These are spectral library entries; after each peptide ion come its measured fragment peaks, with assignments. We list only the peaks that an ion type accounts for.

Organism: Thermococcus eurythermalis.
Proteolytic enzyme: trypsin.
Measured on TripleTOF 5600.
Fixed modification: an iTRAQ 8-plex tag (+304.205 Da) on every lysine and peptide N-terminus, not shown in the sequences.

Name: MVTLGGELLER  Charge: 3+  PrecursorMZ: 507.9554
102.055 13 imm. E
112.087 19 imm. R-17
158.092 24 y1-17
175.117 100 y1
287.131 13 y2-17
417.241 17 y3
436.244 95 b1
530.335 27 y4
535.291 19 y10-17^2+
535.317 31 b2
618.363 46 b3-18
636.365 28 b3
659.370 19 y5
716.393 26 y6
773.417 84 y7
ID confidence: 99%

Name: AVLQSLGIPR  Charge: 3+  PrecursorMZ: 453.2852
101.071 3 imm. Q
158.090 5 y1-17
173.128 9 int. SL-28
175.117 13 y1
201.124 7 int. SL
255.145 41 y2-17
258.144 8 int. SLG
272.171 22 y2
348.259 5 a1
376.248 100 b1
442.277 50 y4
447.319 16 a2
475.315 65 b2
555.365 14 y5
560.412 3 a3
588.401 12 b3
642.389 34 y6
753.425 5 y7-17
770.447 11 y7
785.470 4 b5-18
ID confidence: 99%

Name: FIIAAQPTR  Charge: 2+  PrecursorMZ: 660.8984
175.118 51 y1
356.197 43 y3-17
373.223 29 y3
424.288 25 a1
452.280 100 b1
565.366 60 b2
572.311 28 y5
643.364 23 y6
678.455 23 b3
756.433 58 y7
869.516 63 y8
948.585 23 b6
ID confidence: 99%